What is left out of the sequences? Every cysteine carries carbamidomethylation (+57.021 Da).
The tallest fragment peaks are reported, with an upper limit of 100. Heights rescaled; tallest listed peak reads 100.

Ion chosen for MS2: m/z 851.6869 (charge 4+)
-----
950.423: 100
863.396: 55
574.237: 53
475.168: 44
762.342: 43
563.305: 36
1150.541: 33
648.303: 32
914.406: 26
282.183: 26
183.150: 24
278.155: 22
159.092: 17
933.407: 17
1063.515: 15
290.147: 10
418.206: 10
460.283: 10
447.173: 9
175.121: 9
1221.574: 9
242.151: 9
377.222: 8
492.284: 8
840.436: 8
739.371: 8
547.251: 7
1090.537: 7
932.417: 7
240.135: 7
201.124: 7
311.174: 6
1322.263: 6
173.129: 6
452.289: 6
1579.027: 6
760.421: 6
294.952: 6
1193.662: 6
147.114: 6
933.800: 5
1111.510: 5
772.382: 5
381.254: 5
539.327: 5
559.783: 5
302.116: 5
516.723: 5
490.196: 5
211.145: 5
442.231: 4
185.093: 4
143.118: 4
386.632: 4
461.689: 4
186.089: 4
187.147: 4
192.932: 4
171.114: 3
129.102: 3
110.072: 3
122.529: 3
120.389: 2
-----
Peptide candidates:
* GSGHSLTVTTGM(ox)TTTLLQPIAVASLSTNTEQDR | strong
PTMs: oxidation on M12
Elemental formula: C141H239N41O54S
Calculated monoisotopic mass: 3402.6937 Da
Precursor mass error: +7.3 ppm
Cleavages seen: 13 of 32
Protein's organism: Homo sapiens
Order taken from the database: G1-V8, T10-V22
Assignments: 110.072 (immonium H); 143.118 (internal AV-28); 171.114 (internal AV); 173.129 (internal SL-28); 175.121 (y1); 183.150 (internal PI-28); 201.124 (internal SL); 211.145 (internal PI); 242.151 (internal LQ); 282.183 (internal PIA); 290.147 (y2); 381.254 (internal PIAV); 418.206 (y3); 452.289 (internal LLQP); 547.251 (y4); 648.303 (y5); 739.371 (b8); 762.342 (y6); 772.382 (b16-18^2+); 840.436 (b9); 863.396 (y7); 932.417 (y8-18); 933.407 (y8-17); 950.423 (y8); 1063.515 (y9); 1150.541 (y10); 1221.574 (y11)

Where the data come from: The biological source of the sample is Homo sapiens. Protein cleavage by trypsin. Spectra were acquired by HCD fragmentation.